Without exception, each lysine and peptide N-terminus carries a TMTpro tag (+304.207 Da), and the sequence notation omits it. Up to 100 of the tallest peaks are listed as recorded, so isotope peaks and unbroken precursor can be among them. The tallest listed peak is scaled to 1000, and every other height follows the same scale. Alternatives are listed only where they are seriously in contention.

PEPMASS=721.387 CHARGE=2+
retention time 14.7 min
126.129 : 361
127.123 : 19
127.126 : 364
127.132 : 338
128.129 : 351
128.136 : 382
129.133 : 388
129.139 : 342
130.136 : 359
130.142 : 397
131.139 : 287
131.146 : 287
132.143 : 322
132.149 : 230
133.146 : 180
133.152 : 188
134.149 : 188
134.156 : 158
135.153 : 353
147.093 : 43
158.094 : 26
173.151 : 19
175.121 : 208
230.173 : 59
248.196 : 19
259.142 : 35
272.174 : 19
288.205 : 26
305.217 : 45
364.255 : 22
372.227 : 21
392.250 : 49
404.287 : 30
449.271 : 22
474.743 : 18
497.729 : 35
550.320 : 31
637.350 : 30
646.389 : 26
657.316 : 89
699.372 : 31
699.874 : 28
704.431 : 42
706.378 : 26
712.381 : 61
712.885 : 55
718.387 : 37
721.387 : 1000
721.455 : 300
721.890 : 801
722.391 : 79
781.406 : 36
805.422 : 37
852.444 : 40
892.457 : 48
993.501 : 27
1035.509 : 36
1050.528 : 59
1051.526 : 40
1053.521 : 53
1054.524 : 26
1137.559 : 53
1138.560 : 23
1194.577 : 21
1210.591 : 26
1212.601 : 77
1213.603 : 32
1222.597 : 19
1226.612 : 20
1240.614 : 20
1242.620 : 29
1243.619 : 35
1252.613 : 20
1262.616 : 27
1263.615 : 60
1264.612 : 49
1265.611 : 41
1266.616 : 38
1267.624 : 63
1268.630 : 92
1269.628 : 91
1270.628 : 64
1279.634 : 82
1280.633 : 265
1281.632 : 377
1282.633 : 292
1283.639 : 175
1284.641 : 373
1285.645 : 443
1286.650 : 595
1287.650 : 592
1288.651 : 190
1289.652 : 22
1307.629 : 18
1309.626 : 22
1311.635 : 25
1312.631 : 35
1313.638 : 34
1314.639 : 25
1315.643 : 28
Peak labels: 175.12 y1 +R | 718.39 y8 | 805.42 y9 +S | 892.46 y10 +S | 993.50 y11 +T | 1050.53 y12 +G | 392.25 b1 +S | 449.27 b2 +G | 550.32 b3 +T | 637.35 b4 +S | 781.41 b6 +SG | 852.44 b7 +A | 1053.52 b10 +GGS | 158.09 y1-NH3 | 259.14 y2-NH3 | 372.23 y3-NH3 | 706.38 b5-H2O | 1035.51 b10-H2O | 364.26 a1 | 712.38 prec-H2O(2+) | 721.39 prec(2+) | 305.22 whole tag | 126.13 reporter | 127.12 reporter | 127.13 reporter | 127.13 reporter | 128.13 reporter | 128.14 reporter | 129.13 reporter | 129.14 reporter | 130.14 reporter | 130.14 reporter | 131.14 reporter | 131.15 reporter | 132.14 reporter | 132.15 reporter | 133.15 reporter | 133.15 reporter | 134.15 reporter | 134.16 reporter | 135.15 reporter | 712.89 prec-H2O(2+) iso1 | 721.89 prec(2+) iso1 | 722.39 prec(2+) iso2 | 1051.53 y12 iso1 | 1054.52 b10 iso1
Assignment: SGTSSGAGGSITR
Match confidence: very high, 99%
PTMs: only the fixed ones
Monoisotopic mass: 1440.7493 Da
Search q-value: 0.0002
Protein match: Nuclear receptor corepressor 2 (Ncor2, Q9WU42)
Species: Mus musculus
Observed mass: 1440.759 Da
Order not fixed by the main ion series: G8-S10, I11-T12

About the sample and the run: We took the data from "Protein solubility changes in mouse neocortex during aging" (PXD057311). Species: Mus musculus. Experimental condition: run type: fraction series; material: neocortex; fraction: basic pH fraction 42. Protease for the digest: trypsin. How were the spectra acquired? On Orbitrap Exploris 480, using HCD.